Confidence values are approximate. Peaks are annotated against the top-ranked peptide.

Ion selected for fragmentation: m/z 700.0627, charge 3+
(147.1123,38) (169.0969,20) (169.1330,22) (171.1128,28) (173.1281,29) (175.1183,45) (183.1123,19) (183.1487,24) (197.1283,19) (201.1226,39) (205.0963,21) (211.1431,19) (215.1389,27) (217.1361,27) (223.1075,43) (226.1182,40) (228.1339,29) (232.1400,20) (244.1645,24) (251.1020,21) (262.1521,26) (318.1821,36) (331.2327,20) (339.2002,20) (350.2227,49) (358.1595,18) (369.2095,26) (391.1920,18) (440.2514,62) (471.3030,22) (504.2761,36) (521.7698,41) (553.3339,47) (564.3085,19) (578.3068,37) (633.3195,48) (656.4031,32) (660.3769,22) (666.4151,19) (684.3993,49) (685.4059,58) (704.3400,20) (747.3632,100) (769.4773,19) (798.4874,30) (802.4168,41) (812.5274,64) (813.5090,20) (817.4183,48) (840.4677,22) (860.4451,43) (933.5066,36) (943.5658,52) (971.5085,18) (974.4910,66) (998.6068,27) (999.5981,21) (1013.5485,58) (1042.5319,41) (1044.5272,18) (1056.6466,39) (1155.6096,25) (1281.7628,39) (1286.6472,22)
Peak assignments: 147.1123 [y1 +K], 331.2327 [y3 +AI], 350.2227 [y7^2+], 812.5274 [y8 +I], 943.5658 [y9 +M], 1056.6466 [y10 +L], 1281.7628 [y12 +PQ], 171.1128 [b2 +LG], 318.1821 [b3 +F], 817.4183 [b8], 1042.5319 [b10 +PQ], 521.7698 [b10^2+], 1155.6096 [b11 +L], 578.3068 [b11^2+], 1286.6472 [b12 +M], 339.2002 [internal PQL], 369.2095 [internal IPSA], 440.2514 [internal PSAIA], 553.3339 [internal PSAIAI]
Ranked matches:
1. LGFAGNKEPQLMIPSAIAIK (prob. 0.90)
Chemical formula: C96H160N24O26S
Theoretical neutral mass: 2097.1656 Da
Mass error: +0.3 ppm
Intensity explained: 35%
Cleavages seen: 9 of 19
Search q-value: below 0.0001
Source protein: Actin-related protein 3 (100124233, A0A7M7HC94)
Position in protein: 18-37
Taxon: Nasonia vitripennis
Stretches of unproven order: L1-G2, A4-E8, P9-Q10, P14-I17, A18-I19
Looks chimeric with: LKTEAILEDINLNEIESR [z=3] - 175.1183 [y1], 262.1521 [y2], 391.1920 [y3], 504.2761 [y4], 633.3195 [y5], 747.3632 [y6], 769.4773 [b7], 860.4451 [y7], 974.4910 [y8], 1013.5485 [b9]

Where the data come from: Source species: Nasonia vitripennis. Digestion protease: trypsin. The peptides were measured on Q Exactive HF.